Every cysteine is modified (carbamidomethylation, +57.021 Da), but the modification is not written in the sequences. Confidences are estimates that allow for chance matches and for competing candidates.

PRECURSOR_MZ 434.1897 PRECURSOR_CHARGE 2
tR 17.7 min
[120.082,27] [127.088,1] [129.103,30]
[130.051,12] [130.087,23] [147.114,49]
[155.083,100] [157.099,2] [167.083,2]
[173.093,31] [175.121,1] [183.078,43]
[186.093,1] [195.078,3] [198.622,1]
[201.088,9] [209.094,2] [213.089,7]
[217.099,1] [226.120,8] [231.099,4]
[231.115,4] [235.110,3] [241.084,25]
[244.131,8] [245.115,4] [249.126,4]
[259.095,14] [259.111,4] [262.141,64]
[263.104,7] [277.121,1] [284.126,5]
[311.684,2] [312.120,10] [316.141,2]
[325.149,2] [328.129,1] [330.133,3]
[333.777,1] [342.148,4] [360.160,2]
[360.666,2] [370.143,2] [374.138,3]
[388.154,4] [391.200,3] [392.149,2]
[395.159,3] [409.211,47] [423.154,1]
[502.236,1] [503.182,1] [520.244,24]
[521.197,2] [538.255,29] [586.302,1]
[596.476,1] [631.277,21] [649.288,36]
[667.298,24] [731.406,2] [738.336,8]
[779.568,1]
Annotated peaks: 147.114 is y1 +K, 262.141 is y2 +D, 409.211 is y3 +F, 538.255 is y4 +E, 667.298 is y5 +E, 738.336 is y6 +A, 201.088 is b2 +EA, 330.133 is b3 +E, 129.103 is y1-18, 130.087 is y1-17, 244.131 is y2-18, 245.115 is y2-17, 391.200 is y3-18, 520.244 is y4-18, 649.288 is y5-18, 325.149 is y5-18(2+), 360.666 is y6-18(2+), 183.078 is b2-18, 312.120 is b3-18, 173.093 is a2, 231.099 is internal EE-28, 235.110 is internal FD-28, 241.084 is internal EE-18, 249.126 is internal EF-28, 259.095 is internal EE, 259.111 is internal EF-18, 263.104 is internal FD, 277.121 is internal EF, 374.138 is internal EFD-18, 392.149 is internal EFD, 120.082 is imm. F
Putative IDs:
1. EAEEFDK	0.99
Modifications: none
Calculated mass: 866.3658 Da
Precursor error: -1.1 ppm
Backbone bonds with an ion: 6 of 6
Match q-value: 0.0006
Species: Trichoplusia ni
Order taken from the database: none

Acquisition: The sample material stems from Trichoplusia ni. Recorded for this sample: strain: High Five cells; material: purified recombinant human UBR4/KCMF1/CALM1 complex with copurified insect proteins; extract: HisTrap affinity and size-exclusion purification. Proteins were cut into peptides with trypsin. How were the spectra acquired? On Orbitrap Exploris 480, using HCD.